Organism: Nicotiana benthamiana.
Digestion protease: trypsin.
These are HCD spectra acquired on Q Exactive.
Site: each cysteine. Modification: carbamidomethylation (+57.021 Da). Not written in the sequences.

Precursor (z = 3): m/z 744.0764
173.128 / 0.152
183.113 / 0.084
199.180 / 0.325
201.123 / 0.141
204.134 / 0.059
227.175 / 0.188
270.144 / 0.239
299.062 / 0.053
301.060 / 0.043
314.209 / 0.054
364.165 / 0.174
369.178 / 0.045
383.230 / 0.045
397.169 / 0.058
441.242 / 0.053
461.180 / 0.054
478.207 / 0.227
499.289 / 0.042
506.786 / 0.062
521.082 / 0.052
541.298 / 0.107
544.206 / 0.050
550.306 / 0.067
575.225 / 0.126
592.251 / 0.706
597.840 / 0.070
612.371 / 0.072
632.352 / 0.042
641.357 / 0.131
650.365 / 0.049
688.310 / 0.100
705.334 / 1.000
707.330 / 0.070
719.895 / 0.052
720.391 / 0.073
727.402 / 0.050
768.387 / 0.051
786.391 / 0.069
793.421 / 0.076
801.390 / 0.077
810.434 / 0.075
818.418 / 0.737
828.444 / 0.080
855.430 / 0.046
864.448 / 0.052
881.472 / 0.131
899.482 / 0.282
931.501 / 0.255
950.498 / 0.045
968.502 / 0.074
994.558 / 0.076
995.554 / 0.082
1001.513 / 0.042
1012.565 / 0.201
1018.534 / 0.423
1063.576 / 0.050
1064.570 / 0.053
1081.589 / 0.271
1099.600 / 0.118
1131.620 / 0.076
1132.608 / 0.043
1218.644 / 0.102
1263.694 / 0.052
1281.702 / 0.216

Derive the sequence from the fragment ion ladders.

From precursor m/z 744.0764 and charge 3+, the neutral mass comes to 2229.207 Da.

The y series is read from the C-terminus and starts from water plus a proton (19.018):
y2 204.134: +185.116 = maybe G + K; order not shown
y3 364.165: +160.031 = C(+57.02)
y4 478.207: +114.042 = N
y5 592.251: +114.044 = N
y6 705.334: +113.083 = L/I
y7 818.418: +113.084 = L/I
y8 931.501: +113.083 = L/I
y9 1018.534: +87.033 = S
y10 1131.620: +113.086 = L/I
y11 1218.644: +87.024 = S
From the last y ion to the whole peptide (MH+): 1011.57 = an unresolved gap

b ladder from the N-terminus, baseline proton = 1.007:
b2 227.175: +226.168 = a gap consistent with L/I + L/I
b(n) 499.289: +272.114 = an unresolved gap
b(n) 612.371: +113.082 = L/I
b(n) 727.402: +115.031 = D
b(n) 828.444: +101.042 = T
b(n) 899.482: +71.038 = A
b(n) 1012.565: +113.083 = L/I
b(n) 1099.600: +87.035 = S

Partial sequence: [gap 226.168][gap 272.114]LDTALSLSLLLNNC[gap 185.116]. L is written for L/I.

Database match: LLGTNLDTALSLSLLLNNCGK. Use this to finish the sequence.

Gap 226.168 -> LL (226.168)
Gap 272.114 -> GTN (272.112)
Gap 185.116 -> GK (185.116)
The whole peptide comes to 2229.204 Da, against 2229.207 measured.

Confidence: secure, 99%
Peak labels: {"705.334": "y6", "818.418": "y7", "592.251": "y5", "1018.534": "y9", "199.180": "a2", "899.482": "b9", "1081.589": "b11-H2O", "931.501": "y8", "478.207": "y4", "1281.702": "b13-H2O", "1012.565": "b10", "227.175": "b2", "364.165": "y3", "173.128": "internal LS-CO", "201.123": "internal LS", "881.472": "b9-H2O", "575.225": "y5-NH3", "1099.600": "b11", "1218.644": "y11", "688.310": "y6-NH3", "183.113": "internal LS-H2O", "995.554": "b10-H2O+i", "828.444": "b8", "801.390": "y7-NH3", "1131.620": "y10", "994.558": "b10-H2O", "810.434": "b8-H2O", "612.371": "b6", "204.134": "y2", "314.209": "internal LSL", "461.180": "y4-NH3", "727.402": "b7", "499.289": "b5", "1001.513": "y9-NH3"}